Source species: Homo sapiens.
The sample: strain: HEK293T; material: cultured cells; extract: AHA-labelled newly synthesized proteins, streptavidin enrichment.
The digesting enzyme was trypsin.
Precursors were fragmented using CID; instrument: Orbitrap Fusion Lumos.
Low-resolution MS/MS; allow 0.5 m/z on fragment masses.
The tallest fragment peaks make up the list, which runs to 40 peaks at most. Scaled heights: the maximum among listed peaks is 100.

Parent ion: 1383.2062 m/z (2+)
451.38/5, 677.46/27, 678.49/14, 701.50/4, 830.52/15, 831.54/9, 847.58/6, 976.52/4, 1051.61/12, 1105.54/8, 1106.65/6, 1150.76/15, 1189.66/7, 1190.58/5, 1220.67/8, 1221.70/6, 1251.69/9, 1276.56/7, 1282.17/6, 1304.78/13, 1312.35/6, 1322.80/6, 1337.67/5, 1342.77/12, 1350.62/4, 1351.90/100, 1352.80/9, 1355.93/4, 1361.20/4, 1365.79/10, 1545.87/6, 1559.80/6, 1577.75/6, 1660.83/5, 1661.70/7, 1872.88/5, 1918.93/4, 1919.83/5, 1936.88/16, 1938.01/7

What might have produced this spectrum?
[+304.2071]-PVTVEPM[+15.9949]DQLDDEEGLPEK[+304.2071], secure, 98%

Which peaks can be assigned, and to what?
677.46 → y3
830.52 → b5
678.49 → y3 iso1
831.54 → b5 iso1
1220.67 → y8
1105.54 → y7
1189.66 → b8
1221.70 → y8 iso1
847.58 → y5
1106.65 → y7 iso1
1545.87 → b11
1559.80 → y11-NH3
1190.58 → b8 iso1
451.38 → y1
1660.83 → b12
701.50 → b4
976.52 → y6

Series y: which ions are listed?
y1, y3, y5, y6, y7 and y8.

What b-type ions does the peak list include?
b4, b5, b8, b11 and b12.

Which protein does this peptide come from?
Non-POU domain-containing octamer-binding protein (NONO, Q15233), residues 221 to 239.

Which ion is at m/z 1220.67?
The signal at m/z 1220.67 is annotated y8: the last 8 residues (DEEGLPEK), charge 1+.